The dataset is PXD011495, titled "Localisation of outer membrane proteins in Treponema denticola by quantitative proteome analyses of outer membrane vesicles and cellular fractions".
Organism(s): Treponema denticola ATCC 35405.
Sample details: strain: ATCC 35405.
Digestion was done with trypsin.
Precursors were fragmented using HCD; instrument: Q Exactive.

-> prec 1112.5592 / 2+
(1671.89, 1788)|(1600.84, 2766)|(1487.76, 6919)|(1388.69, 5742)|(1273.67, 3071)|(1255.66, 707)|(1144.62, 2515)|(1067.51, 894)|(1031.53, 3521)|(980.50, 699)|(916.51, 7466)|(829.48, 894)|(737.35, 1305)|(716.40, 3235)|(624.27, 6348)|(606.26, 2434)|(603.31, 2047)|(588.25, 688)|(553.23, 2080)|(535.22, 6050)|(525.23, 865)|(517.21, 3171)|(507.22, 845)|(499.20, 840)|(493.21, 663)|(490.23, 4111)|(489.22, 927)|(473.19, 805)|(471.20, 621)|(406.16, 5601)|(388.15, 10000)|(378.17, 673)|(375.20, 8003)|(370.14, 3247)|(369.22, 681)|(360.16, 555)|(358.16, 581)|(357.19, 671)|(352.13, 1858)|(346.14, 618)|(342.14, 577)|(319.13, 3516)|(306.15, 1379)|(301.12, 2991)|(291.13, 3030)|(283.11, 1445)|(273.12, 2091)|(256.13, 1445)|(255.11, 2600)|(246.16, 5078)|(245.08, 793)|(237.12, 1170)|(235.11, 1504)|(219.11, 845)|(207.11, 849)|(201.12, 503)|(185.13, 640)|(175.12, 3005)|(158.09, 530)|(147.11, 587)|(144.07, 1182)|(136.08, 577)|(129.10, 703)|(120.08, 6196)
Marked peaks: 175.12 [y1 +R], 246.16 [y2 +A], 375.20 [y3 +E], 490.23 [y4 +D], 603.31 [y5 +I], 716.40 [y6 +L], 829.48 [y7 +I], 916.51 [y8 +S], 1031.53 [y9 +D], 1144.62 [y10 +I], 1273.67 [y11 +E], 1388.69 [y12 +D], 1487.76 [y13 +V], 1600.84 [y14 +I], 1671.89 [y15 +A], 319.13 [b2 +[Acetyl]-EF], 406.16 [b3 +S], 553.23 [b4 +F], 624.27 [b5 +A], 737.35 [b6 +I], 158.09 [y1-NH3], 357.19 [y3-H2O], 1255.66 [y11-H2O], 301.12 [b2-H2O], 388.15 [b3-H2O], 535.22 [b4-H2O], 606.26 [b5-H2O], 144.07 [a1], 291.13 [a2], 378.17 [a3], 525.23 [a4], 185.13 [AI internal], 201.12 [SI internal], 207.11 [FS-CO internal], 219.11 [FA internal], 235.11 [FS internal], 245.08 [DE internal], 306.15 [SFA internal], 358.16 [DEI internal], 120.08 [imm F]
Best hit: [Acetyl]-EFSFAIVDEIDSILIDEAR
Match confidence: highly likely
PTMs: acetylation on the N-terminus
Elemental formula: C100H154N22O35
Calculated mass: 2223.0947 Da
Precursor error: +4.1 ppm
Share of listed intensity explained: 81%
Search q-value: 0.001
Protein: Protein translocase subunit SecA (secA, Q73LG6)
Neutral mass: 2223.104 Da
Residues whose order the peaks leave open: E1-F2